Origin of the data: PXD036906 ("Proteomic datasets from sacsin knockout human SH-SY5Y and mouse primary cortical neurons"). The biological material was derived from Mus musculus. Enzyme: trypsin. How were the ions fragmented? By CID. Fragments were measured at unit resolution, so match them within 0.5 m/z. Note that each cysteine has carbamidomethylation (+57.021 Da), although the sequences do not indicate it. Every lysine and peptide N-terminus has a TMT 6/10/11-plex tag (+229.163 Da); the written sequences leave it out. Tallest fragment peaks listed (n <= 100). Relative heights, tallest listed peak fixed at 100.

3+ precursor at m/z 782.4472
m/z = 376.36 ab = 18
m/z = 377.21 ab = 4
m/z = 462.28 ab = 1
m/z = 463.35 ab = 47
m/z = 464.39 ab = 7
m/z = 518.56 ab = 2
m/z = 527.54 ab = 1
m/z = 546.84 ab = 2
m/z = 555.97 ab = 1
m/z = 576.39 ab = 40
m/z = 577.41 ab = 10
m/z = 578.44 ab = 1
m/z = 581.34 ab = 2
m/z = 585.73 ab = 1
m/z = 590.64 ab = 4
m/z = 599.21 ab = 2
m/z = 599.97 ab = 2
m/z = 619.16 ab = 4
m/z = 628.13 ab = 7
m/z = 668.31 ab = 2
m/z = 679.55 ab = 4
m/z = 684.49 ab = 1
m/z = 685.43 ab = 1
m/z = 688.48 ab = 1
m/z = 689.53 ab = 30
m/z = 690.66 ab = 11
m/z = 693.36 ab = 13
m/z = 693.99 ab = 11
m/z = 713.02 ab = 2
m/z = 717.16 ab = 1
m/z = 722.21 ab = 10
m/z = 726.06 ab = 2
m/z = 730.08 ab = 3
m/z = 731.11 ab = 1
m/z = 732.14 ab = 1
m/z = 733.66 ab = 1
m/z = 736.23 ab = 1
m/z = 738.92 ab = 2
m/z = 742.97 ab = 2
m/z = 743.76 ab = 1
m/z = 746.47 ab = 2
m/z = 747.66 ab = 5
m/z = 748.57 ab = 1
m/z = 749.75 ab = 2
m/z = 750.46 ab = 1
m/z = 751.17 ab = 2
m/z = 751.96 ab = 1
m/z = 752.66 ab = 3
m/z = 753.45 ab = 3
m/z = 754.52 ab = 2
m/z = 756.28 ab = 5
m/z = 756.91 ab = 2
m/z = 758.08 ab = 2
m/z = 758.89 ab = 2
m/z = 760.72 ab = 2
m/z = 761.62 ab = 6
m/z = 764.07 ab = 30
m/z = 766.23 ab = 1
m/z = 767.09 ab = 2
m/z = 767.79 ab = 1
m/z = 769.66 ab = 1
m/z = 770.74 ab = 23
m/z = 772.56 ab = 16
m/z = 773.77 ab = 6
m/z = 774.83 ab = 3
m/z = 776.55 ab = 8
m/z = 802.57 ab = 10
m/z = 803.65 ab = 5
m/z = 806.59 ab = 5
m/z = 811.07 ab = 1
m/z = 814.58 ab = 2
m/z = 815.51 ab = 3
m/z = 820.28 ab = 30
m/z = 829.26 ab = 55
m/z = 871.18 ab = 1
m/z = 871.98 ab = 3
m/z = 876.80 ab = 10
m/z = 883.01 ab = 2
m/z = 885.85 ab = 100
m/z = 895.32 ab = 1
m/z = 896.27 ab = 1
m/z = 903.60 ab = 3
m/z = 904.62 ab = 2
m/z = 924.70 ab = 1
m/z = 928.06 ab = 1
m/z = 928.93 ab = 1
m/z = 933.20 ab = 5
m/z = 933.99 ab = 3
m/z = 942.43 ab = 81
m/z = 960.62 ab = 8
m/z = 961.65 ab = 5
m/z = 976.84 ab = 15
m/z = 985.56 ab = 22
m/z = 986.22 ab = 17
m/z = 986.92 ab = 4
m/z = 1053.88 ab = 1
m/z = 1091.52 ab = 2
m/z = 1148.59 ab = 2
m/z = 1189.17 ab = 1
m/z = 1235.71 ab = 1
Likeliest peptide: LTHSLGGGTGSGMGTLLISK
ID confidence: 0.99
Modifications: only the fixed ones
Elemental formula: C96[13C]8H179N25[15N]2O31S
Calculated monoisotopic mass: 2344.3190 Da
Precursor error: +0.3 ppm
Backbone bonds with an ion: 7 of 19
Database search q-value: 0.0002
Measured neutral mass: 2344.320 Da
Order not shown by the fragments: L1-M13
Explained peaks: 376.36 y1 +K, 463.35 y2 +S, 576.39 y3 +I, 689.53 y4 +L, 802.57 y5 +L, 903.60 y6 +T, 960.62 y7 +G, 693.36 b13 2+, 722.21 b14 2+ +G, 772.56 b15 2+ +T, 829.26 b16 2+ +L, 885.85 b17 2+ +L, 942.43 b18 2+ +I, 985.56 b19 2+ +S, 976.84 b19-H2O 2+, 377.21 y1 isotope, 464.39 y2 isotope, 577.41 y3 isotope, 690.66 y4 isotope, 803.65 y5 isotope, 904.62 y6 isotope, 961.65 y7 isotope